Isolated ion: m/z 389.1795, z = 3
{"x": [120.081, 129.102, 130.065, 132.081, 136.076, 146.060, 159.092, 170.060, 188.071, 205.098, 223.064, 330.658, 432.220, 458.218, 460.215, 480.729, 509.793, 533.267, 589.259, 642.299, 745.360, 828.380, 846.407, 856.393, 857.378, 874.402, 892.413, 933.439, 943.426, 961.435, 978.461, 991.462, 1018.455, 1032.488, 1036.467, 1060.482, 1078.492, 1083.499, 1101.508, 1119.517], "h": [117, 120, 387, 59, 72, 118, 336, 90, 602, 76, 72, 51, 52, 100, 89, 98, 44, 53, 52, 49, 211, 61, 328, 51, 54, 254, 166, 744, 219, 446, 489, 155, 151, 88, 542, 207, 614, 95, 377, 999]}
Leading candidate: SSREERESW (prob. 99%)
Chemical formula: C47H72N16O19 | Precursor error: +0.6 ppm | Explained intensity: 44% | Backbone bonds with an ion: 7 of 8 | Order not fixed by the main ion series: R3-E4
Assignments:
- a(8), 933.44
- y(8), 1078.49
- b(8), 961.44
- imm(W), 159.09
- a(7), 846.41
- b(7), 874.40
- b(8)-H2O, 943.43
- b(6), 745.36
- y(8)-H2O, 1060.48
- y(7), 991.46
- b(4), 460.22
- y(1), 205.10
- b(7)-NH3, 857.38
- b(5), 589.26
- a(4), 432.22
- b(7)-H2O, 856.39

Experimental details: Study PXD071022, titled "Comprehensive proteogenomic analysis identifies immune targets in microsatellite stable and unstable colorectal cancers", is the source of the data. The origin of the sample is Homo sapiens. HLA class I immunopeptidomics of primary colorectal tumours was combined with matched RNA-seq. The aim was to find tumour-associated and aberrantly expressed tumour-specific antigens, and to test whether microsatellite-stable tumours are antigen poor compared with microsatellite-unstable ones. Each tumour gave one immunoprecipitation, injected twice. Experimental condition: material: primary tumor tissue (colon); clinical group: colorectal adenocarcinoma; extract: HLA class I peptides (W6/32 immunoprecipitation). Digestion enzyme: none used. Instrument: Orbitrap Ascend.